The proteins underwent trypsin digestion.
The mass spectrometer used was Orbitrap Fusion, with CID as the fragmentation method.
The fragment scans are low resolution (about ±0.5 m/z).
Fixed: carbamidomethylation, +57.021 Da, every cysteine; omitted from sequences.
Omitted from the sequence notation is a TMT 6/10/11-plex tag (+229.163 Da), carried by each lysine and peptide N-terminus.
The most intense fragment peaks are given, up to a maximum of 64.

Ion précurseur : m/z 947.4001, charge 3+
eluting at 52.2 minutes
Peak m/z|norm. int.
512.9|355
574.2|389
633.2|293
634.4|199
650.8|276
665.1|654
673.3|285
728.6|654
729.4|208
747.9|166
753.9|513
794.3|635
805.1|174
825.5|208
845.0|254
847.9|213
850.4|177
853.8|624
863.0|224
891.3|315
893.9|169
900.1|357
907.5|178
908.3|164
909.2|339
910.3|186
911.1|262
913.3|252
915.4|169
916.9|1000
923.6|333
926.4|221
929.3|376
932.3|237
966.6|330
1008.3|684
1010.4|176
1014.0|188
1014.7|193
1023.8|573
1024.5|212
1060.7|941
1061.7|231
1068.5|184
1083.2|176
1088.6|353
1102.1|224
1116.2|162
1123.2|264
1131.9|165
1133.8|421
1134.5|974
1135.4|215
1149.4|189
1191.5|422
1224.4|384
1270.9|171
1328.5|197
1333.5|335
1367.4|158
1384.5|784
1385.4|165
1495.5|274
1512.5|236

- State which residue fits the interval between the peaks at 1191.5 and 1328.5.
  gap=137.0; residue=histidine (H); residue mass=137.1

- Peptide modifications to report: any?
  No reportable modification.

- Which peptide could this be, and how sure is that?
  ACLPGYAGDGHQCTDVDECSENR
Match confidence: confident

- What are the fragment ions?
  b(3): 574.2
y(17)³⁺: 650.8
y(5) or b(11)²⁺: 665.1
b(12)²⁺: 728.6
y(12)-H2O²⁺: 747.9
y(6): 794.3
y(13)²⁺: 825.5
b(14)-H2O²⁺: 850.4
y(14)²⁺: 853.8
b(6) or y(7)-H2O: 891.3
y(7): 909.2
y(7) isotope: 910.3
b(15)²⁺: 916.9
b(16)²⁺: 966.6
y(8): 1008.3
b(17)²⁺: 1023.8
b(18)²⁺: 1088.6
y(20)²⁺: 1133.8
b(9): 1134.5
b(9) isotope: 1135.4
b(10): 1191.5
y(10): 1224.4
y(22)²⁺: 1270.9
b(11): 1328.5
b(22)²⁺: 1333.5
y(11)-NH3: 1367.4
y(11): 1384.5
y(11) isotope: 1385.4
y(12)-NH3: 1495.5
y(12): 1512.5

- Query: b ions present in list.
  b3, b9, b10, b11, b12, b15, b16, b17, b18 and b22.